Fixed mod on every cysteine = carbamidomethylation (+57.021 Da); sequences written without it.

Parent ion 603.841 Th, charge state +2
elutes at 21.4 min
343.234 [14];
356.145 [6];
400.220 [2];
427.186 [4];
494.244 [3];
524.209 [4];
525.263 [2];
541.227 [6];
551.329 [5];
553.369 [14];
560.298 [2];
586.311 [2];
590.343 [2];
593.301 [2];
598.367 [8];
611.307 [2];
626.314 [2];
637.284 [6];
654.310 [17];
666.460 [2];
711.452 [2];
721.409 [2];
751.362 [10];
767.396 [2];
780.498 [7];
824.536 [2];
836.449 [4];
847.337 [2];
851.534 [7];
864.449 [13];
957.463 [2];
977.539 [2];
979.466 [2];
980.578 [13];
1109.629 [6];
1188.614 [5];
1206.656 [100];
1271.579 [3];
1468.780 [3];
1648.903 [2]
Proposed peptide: PEEANIPIPVK
Certainty: high, 99%
Other contenders: none in contention
Modifications: none
Elemental formula: C55H91N13O17
Theoretical neutral mass: 1205.6656 Da
Explained intensity: 45%
Cleavages seen: 8 of 10
Protein: Peptidyl-glycine alpha-amidating monooxygenase (Pam, P97467)
Organism: Mus musculus
Observed mass: 1205.667 Da
Interpreted peaks:
mz,ion
343.234,y3
356.145,b3
427.186,b4
541.227,b5
553.369,y5
626.314,a6
637.284,b6-NH3
654.310,b6
666.460,y6
751.362,b7
780.498,y7
836.449,a8
851.534,y8
864.449,b8
980.578,y9
1109.629,y10

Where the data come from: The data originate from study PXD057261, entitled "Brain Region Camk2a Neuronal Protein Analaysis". The origin of the sample is Mus musculus. Recorded for this sample: extract: BONCAT-labelled protein enrichment (DBCO beads). Enzyme used for proteolysis: trypsin. Tandem mass spectra were obtained on timsTOF Pro.